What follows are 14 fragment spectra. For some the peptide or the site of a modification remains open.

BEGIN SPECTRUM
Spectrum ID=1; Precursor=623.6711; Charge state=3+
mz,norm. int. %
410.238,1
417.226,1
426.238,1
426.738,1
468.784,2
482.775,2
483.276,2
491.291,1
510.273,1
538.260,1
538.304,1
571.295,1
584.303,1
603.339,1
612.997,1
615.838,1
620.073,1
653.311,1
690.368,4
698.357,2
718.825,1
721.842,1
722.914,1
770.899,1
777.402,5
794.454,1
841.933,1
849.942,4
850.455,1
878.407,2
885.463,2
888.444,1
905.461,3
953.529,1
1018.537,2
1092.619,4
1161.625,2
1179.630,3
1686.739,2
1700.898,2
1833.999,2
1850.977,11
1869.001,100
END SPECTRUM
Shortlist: {"VAELHSK[hydroxyisobutyryl]LQSSEVEVK": "strong"}
Labelled peaks:
- y(5), 603.339
- y(6) +S, 690.368
- y(7) +S, 777.402
- y(8) +Q, 905.461
- y(9) +L, 1018.537
- y(14)^2, 849.942
- y(15)^2 +A, 885.463
- b(7)^2, 426.238
- b(8)^2 +L, 482.775
- b(9) +Q, 1092.619
- b(10) +S, 1179.630
- b(12)^2 +SE, 698.357
- y(8)-17, 888.444
- b(7)-18^2, 417.226
- b(10)-18, 1161.625
- precursor, 1869.001
- b(7)^2 isotope, 426.738
- b(8)^2 isotope, 483.276

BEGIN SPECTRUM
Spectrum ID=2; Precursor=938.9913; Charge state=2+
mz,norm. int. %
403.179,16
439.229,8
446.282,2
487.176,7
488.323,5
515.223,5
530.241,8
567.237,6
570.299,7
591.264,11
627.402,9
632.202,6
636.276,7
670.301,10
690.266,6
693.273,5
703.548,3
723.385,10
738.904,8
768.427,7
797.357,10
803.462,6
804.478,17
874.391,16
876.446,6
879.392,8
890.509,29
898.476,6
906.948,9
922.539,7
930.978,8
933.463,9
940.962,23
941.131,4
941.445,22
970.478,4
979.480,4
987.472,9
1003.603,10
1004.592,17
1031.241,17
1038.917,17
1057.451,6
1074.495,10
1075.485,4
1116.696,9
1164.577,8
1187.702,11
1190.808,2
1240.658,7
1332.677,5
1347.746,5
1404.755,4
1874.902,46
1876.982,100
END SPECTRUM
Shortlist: {"GC[Carbamidomethyl]ALQC[Carbamidomethyl]AILSPAFK[hydroxyisobutyryl]VR": "weak"}
Labelled peaks:
- y(3) +K[hydroxyisobutyryl]VR, 488.323
- y(6) +PAF, 803.462
- y(7) +S, 890.509
- y(8) +L, 1003.603
- y(9) +I, 1116.696
- y(10) +A, 1187.702
- y(11) +C[Carbamidomethyl], 1347.746
- b(5), 530.241
- b(6) +C[Carbamidomethyl], 690.266
- b(8) +AI, 874.391
- b(9) +L, 987.472
- b(10) +S, 1074.495
- precursor, 1876.982

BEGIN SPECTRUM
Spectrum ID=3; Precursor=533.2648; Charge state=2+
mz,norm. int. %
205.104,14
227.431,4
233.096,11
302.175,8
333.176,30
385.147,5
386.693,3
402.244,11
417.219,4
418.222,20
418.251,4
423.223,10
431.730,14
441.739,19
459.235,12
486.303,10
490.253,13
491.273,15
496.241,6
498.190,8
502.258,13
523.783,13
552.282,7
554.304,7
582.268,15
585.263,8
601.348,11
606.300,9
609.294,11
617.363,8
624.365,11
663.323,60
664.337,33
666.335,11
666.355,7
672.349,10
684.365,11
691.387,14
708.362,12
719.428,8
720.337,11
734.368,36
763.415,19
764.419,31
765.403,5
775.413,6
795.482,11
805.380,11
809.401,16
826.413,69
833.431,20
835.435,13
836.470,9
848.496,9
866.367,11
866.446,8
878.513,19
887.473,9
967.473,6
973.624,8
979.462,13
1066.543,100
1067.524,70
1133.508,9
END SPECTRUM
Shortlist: {"TMVAGC[Carbamidomethyl]GK[hydroxyisobutyryl]R": "strong"}
Protein's organism: Mus musculus
Labelled peaks:
- y(4), 606.300
- y(5) +G, 663.323
- y(6) +A, 734.368
- y(7) +V, 833.431
- y(7)^2, 417.219
- b(2) +TM, 233.096
- a(2), 205.104

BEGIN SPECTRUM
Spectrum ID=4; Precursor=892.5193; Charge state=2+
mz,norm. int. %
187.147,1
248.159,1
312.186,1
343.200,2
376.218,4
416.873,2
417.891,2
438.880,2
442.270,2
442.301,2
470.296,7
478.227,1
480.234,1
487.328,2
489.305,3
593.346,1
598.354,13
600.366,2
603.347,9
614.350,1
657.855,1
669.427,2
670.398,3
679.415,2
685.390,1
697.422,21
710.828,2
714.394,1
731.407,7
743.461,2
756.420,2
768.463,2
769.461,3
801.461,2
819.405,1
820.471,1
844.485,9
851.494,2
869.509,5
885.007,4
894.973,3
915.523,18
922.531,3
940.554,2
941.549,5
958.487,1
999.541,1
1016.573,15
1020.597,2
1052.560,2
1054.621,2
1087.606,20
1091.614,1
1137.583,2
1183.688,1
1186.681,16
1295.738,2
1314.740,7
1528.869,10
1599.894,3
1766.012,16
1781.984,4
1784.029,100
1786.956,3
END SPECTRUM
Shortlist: {"ALAK[hydroxyisobutyryl]QVATALQNLQTK": "strong"}
Protein's organism: Mus musculus
Labelled peaks:
- y(2) +TK, 248.159
- y(3) +Q, 376.218
- y(4) +L, 489.305
- y(5) +N, 603.347
- y(6) +Q, 731.407
- y(7) +L, 844.485
- y(8) +A, 915.523
- y(9) +T, 1016.573
- y(10) +A, 1087.606
- y(11) +V, 1186.681
- y(12) +Q, 1314.740
- y(13) +K[hydroxyisobutyryl], 1528.869
- y(14) +A, 1599.894
- b(4), 470.296
- b(5) +Q, 598.354
- b(6) +V, 697.422
- b(7) +A, 768.463
- b(8) +T, 869.509
- b(9) +A, 940.554
- b(12) +LQN, 1295.738
- y(9)-17, 999.541
- y(13)-17^2, 756.420
- b(6)-18, 679.415
- b(8)-18, 851.494
- b(9)-18, 922.531
- a(4), 442.301
- a(6), 669.427
- precursor, 1784.029
- int K[hydroxyisobutyryl]Q, 343.200

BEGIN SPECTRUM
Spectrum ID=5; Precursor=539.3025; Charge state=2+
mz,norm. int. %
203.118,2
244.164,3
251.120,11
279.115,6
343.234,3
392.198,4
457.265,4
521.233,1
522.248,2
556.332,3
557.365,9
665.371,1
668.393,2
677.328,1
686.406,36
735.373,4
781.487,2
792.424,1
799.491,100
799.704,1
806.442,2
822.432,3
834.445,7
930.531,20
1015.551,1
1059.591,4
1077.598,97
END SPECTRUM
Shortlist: {"FMLEK[hydroxyisobutyryl]VPK": "strong"}
Protein's organism: Mus musculus
Labelled peaks:
- y(2) +PK, 244.164
- y(3) +V, 343.234
- y(4) +K[hydroxyisobutyryl], 557.365
- y(5) +E, 686.406
- y(6) +L, 799.491
- y(7) +M, 930.531
- b(2) +FM, 279.115
- b(3) +L, 392.198
- b(5) +EK[hydroxyisobutyryl], 735.373
- b(6) +V, 834.445
- y(5)-18, 668.393
- y(6)-18, 781.487
- a(2), 251.120
- a(6), 806.442
- precursor, 1077.598
- int LEK[hydroxyisobutyryl], 457.265
- int LEK[hydroxyisobutyryl]V, 556.332

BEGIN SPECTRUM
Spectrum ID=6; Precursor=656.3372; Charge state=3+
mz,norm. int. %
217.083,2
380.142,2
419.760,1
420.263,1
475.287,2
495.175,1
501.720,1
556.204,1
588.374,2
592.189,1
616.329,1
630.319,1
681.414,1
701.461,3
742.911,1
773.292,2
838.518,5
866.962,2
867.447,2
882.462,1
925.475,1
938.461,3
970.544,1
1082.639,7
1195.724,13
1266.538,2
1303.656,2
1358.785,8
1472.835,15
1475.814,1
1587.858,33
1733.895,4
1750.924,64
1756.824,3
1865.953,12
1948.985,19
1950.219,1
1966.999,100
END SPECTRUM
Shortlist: {"TDYDNYIMIHLINK[hydroxyisobutyryl]K": "strong"}
Labelled peaks:
- y(3) +NK[hydroxyisobutyryl]K, 475.287
- y(4) +I, 588.374
- y(5) +L, 701.461
- y(6) +H, 838.518
- y(6)^2, 419.760
- y(8) +MI, 1082.639
- y(9) +I, 1195.724
- y(10) +Y, 1358.785
- y(11) +N, 1472.835
- y(12) +D, 1587.858
- y(13) +Y, 1750.924
- y(14) +D, 1865.953
- b(2) +TD, 217.083
- b(3) +Y, 380.142
- b(4) +D, 495.175
- b(10), 1266.538
- y(13)-17, 1733.895
- y(13)-18^2, 866.962
- y(13)-17^2, 867.447
- b(5)-17, 592.189
- precursor, 1966.999
- int YDNY, 556.204

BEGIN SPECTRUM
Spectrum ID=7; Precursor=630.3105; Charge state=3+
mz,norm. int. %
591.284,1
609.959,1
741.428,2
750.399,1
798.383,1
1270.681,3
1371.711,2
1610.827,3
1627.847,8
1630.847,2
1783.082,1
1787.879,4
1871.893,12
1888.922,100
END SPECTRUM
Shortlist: {"TC[Carbamidomethyl]QQTWEK[hydroxyisobutyryl]LHAATTK": "weak"}
Labelled peaks:
- y(7), 741.428
- y(10) +WEK[hydroxyisobutyryl], 1270.681
- y(12)^2 +QT, 750.399
- y(13) +Q, 1627.847
- y(14) +C[Carbamidomethyl], 1787.879
- y(13)-17, 1610.827
- precursor, 1888.922

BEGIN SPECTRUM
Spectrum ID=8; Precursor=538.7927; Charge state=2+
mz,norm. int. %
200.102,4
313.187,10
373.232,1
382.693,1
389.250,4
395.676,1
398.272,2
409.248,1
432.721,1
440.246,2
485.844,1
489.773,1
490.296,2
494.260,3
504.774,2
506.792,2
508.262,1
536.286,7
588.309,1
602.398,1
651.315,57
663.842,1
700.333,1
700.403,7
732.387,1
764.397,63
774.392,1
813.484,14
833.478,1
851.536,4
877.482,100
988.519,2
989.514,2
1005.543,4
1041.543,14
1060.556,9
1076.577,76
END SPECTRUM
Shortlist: {"AQLIDM[Oxidation]K[hydroxyisobutyryl]R": "strong"}
Protein's organism: Mus musculus
Labelled peaks:
- y(2) +K[hydroxyisobutyryl]R, 389.250
- y(3) +M[Oxidation], 536.286
- y(4) +D, 651.315
- y(5) +I, 764.397
- y(6) +L, 877.482
- y(7) +Q, 1005.543
- b(2) +AQ, 200.102
- b(3) +L, 313.187
- y(5)-64, 700.403
- y(6)-64, 813.484
- y(7)-17, 988.519
- b(4)-17, 409.248
- precursor-64^2, 506.792
- precursor, 1076.577
- y(7)-17 isotope, 989.514

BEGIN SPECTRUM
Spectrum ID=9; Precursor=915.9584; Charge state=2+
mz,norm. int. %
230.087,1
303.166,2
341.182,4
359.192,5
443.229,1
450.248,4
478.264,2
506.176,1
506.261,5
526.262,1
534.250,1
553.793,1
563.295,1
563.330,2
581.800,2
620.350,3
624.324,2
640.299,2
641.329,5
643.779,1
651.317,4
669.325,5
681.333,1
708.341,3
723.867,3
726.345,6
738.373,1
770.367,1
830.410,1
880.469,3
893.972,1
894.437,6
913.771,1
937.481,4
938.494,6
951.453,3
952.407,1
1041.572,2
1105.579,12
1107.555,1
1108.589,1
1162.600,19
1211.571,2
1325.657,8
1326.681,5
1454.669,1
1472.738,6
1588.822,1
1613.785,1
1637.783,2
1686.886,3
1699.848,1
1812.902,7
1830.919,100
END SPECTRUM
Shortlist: {"GSK[hydroxyisobutyryl]FYGPAGPYGIFAGR": "strong"}
Protein's organism: Mus musculus
Labelled peaks:
- y(4), 450.248
- y(5) +I, 563.330
- y(6) +G, 620.350
- y(8) +PY, 880.469
- y(9) +G, 937.481
- y(11) +PA, 1105.579
- y(12) +G, 1162.600
- y(12)^2, 581.800
- y(13) +Y, 1325.657
- y(14) +F, 1472.738
- b(3) +GSK[hydroxyisobutyryl], 359.192
- b(4) +F, 506.261
- b(5) +Y, 669.325
- b(6) +G, 726.345
- b(8) +PA, 894.437
- b(9) +G, 951.453
- b(11) +PY, 1211.571
- b(3)-18, 341.182
- b(5)-18, 651.317
- b(6)-18, 708.341
- a(4), 478.264
- a(5), 641.329
- precursor, 1830.919

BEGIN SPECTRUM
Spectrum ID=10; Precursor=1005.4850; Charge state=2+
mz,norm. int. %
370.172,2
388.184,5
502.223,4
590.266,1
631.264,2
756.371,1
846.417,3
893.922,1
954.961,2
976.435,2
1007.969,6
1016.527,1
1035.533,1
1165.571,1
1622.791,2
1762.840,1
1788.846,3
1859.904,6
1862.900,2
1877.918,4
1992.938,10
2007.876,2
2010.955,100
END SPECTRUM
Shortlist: {"ILYHSSFSVMK[hydroxyisobutyryl]ENPSAN": "weak"}
Labelled peaks:
- y(4), 388.184
- y(5) +N, 502.223
- y(6) +E, 631.264
- y(8) +MK[hydroxyisobutyryl], 976.435
- b(10), 1165.571
- b(13) +K[hydroxyisobutyryl]EN, 1622.791
- b(16) +PSA, 1877.918
- y(4)-18, 370.172
- b(9)-18, 1016.527
- b(15)-18, 1788.846
- b(16)-18, 1859.904

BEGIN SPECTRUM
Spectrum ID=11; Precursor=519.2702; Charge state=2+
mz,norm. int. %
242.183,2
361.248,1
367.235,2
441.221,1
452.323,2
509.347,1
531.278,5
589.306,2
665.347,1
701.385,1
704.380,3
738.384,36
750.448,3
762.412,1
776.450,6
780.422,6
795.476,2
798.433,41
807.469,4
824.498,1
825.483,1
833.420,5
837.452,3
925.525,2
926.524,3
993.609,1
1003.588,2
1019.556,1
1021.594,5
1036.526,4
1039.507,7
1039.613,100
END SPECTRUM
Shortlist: {"EAVPK[Lactyl]MYK": "very weak"}
Labelled peaks:
- y(3) +MYK, 441.221
- y(5) +PK[Lactyl], 738.384
- y(6) +V, 837.452

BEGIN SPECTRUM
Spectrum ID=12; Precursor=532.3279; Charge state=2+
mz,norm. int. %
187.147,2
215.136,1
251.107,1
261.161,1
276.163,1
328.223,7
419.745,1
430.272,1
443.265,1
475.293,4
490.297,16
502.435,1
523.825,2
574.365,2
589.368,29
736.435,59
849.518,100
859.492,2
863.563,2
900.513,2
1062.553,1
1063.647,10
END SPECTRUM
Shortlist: {"TILFVK[hydroxyisobutyryl]TR": "strong"}
Protein's organism: Mus musculus
Labelled peaks:
- y(2) +TR, 276.163
- y(3) +K[hydroxyisobutyryl], 490.297
- y(4) +V, 589.368
- y(5) +F, 736.435
- y(6) +L, 849.518
- b(2) +TI, 215.136
- b(3) +L, 328.223
- b(4) +F, 475.293
- b(5) +V, 574.365
- a(2), 187.147
- precursor-17^2, 523.825
- precursor, 1063.647
- int LF, 261.161

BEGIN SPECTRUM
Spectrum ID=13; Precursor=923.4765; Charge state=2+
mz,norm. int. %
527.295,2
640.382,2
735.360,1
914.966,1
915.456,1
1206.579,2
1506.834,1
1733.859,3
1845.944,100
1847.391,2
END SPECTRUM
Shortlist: {"IHYLLNEDIMK[hydroxyisobutyryl]NEK": "very weak"}
Labelled peaks:
- y(5), 735.360
- y(9), 1206.579
- b(4), 527.295
- b(5) +L, 640.382
- precursor-17^2, 914.966
- precursor, 1845.944

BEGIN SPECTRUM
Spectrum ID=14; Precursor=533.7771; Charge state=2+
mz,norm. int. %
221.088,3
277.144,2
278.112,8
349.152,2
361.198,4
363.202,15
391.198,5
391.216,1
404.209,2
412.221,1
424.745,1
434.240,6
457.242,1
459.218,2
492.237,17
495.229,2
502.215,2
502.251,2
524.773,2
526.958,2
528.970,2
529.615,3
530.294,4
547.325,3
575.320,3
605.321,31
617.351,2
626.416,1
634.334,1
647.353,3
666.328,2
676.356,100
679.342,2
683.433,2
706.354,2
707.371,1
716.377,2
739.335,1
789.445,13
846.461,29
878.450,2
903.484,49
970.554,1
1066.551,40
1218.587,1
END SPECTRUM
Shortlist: none found

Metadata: The sample was obtained from Mus musculus. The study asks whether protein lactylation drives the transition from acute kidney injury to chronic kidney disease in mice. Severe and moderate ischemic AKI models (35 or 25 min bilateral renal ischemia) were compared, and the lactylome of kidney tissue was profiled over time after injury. Kidney tissue ground in liquid nitrogen and lysed in 8 M urea with deacetylase inhibitors (NAM, TSA). Proteins reduced with DTT, alkylated with iodoacetamide and digested with trypsin. Lactyl-lysine peptides enriched, analysed by LC-MS/MS on a timsTOF Pro. The proteins had been digested by trypsin. Tandem mass spectra were obtained on timsTOF Pro. These are deconvoluted peaks, so an ion of higher charge, the precursor included, can appear at its 1+ m/z.